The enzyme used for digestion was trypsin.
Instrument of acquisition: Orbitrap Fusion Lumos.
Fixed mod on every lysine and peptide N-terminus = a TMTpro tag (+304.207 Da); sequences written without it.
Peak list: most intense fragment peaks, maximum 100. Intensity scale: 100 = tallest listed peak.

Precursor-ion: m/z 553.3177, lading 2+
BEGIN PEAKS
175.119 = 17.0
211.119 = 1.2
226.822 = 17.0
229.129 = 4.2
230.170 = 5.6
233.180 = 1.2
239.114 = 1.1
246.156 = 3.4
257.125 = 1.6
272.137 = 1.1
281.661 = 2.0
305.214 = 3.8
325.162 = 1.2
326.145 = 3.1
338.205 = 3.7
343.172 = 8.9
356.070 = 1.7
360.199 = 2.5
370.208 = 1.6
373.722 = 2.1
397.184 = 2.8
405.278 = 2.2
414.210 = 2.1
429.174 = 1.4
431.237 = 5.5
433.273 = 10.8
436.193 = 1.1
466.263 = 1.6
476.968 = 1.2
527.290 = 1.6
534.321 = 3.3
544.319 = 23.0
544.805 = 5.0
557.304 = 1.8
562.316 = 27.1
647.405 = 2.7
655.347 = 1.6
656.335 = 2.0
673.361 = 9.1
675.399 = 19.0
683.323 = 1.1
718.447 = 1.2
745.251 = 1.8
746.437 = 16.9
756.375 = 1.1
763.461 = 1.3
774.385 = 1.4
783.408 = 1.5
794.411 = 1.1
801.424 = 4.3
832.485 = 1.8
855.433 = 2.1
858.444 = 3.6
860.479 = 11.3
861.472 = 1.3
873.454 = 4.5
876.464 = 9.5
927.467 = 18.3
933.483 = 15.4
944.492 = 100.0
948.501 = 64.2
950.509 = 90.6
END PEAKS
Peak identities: 175.119 y1 +R, 246.156 y2 +A, 360.199 y3 +N, 431.237 y4 +A, 544.319 y5 +L, 673.361 y6 +E, 433.273 b1 +Q, 562.316 b2 +E, 675.399 b3 +L, 746.437 b4 +A, 860.479 b5 +N, 229.129 y2-NH3, 343.172 y3-NH3, 414.210 y4-NH3, 527.290 y5-NH3, 655.347 y6-H2O, 656.335 y6-NH3, 405.278 a1, 534.321 a2, 647.405 a3, 832.485 a5, 544.805 prec-NH3^2, 257.125 internal-ANA, 370.208 internal-LANA, 305.214 intact tag
Assignment: QELANAR
Match confidence: near certain
PTMs: only the fixed ones; Formula: C40[13C]7H81N13[15N]2O15; Precursor mass error: -0.3 ppm